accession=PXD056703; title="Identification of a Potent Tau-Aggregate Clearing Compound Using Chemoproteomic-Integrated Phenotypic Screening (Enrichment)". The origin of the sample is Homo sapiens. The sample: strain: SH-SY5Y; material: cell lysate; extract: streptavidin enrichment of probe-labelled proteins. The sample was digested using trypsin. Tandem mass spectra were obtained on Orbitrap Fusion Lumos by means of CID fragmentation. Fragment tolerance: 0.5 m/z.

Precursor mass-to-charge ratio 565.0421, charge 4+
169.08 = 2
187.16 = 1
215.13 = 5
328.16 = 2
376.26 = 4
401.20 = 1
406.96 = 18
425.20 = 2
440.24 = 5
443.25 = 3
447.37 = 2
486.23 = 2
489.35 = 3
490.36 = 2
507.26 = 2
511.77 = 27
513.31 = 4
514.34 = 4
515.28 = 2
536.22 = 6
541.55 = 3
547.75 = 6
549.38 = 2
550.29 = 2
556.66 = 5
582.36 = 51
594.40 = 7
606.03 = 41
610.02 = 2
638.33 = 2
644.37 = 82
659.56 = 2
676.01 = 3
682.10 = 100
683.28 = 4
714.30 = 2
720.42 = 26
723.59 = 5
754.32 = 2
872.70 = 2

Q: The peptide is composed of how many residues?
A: A total of 18 residues.

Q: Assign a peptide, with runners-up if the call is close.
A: VDIDAPDVDVHGPDWHLK(tmt) (0.99)

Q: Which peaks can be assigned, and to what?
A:
376.26	y1 +K(tmt)
489.35	y2 +L
406.96	y4++ +WH
541.55	y7++ +GPD
659.56	y9++ +VH
872.70	y13++
582.36	y13+++
606.03	y14+++ +A
644.37	y15+++ +D
682.10	y16+++ +I
720.42	y17+++ +D
215.13	b2 +VD
328.16	b3 +I
443.25	b4 +D
723.59	b14++

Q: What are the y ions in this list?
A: y1, y2, y4, y7, y9, y13, y14, y15, y16 and y17.